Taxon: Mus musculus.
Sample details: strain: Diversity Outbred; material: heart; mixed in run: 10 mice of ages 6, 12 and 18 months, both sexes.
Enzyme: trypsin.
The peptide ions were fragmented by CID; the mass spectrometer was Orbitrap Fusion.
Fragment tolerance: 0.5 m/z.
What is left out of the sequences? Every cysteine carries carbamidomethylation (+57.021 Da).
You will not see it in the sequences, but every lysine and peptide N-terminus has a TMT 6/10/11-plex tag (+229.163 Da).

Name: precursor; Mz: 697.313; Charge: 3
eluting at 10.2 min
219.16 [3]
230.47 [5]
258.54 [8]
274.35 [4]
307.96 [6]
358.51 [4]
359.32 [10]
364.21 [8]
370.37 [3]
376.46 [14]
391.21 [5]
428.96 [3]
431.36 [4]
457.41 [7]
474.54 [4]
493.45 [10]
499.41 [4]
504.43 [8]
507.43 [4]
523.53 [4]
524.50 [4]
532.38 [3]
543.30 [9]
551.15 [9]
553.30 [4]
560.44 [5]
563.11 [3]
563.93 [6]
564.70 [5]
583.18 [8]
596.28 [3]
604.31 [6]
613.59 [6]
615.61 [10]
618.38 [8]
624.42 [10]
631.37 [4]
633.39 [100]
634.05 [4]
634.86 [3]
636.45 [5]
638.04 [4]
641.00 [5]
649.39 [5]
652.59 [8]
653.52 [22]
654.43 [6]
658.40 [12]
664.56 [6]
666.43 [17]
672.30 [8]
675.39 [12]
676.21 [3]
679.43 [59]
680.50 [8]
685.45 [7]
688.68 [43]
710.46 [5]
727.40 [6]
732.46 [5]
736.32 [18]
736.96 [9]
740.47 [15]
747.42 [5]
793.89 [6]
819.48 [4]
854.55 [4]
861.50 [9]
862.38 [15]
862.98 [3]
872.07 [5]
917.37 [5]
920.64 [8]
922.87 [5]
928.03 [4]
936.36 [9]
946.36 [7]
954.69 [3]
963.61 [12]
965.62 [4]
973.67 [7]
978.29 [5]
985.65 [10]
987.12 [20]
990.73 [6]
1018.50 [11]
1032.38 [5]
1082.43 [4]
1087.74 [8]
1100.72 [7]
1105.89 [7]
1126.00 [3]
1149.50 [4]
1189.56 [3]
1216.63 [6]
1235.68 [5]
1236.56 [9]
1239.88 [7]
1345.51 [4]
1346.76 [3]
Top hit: HM(+15.99)VNEEDENQDRETV
Estimated confidence: confident
Close rivals: none
Monoisotopic mass: 2088.9221 Da; Share of listed intensity explained: 20%; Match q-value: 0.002; Source protein: Nexilin (Nexn, Q7TPW1); Position in protein: 218-232; Organism: Mus musculus; Termini: one end was not made by the enzyme; Order not fixed by the main ion series: M2-N4
Interpreted peaks:
y2: 219.16
y7^2: 431.36
b6^2: 493.45
y4: 504.43
b7^2: 551.15
y9^2: 553.30
b8^2: 615.61
b14^3: 658.40
b9^2: 672.30
b4: 727.40
b10^2: 736.32
y6: 747.42
b11^2: 793.89
y7: 861.50
y14^2: 862.38
b12^2: 872.07
b13^2: 936.36
b6: 985.65
b14^2: 987.12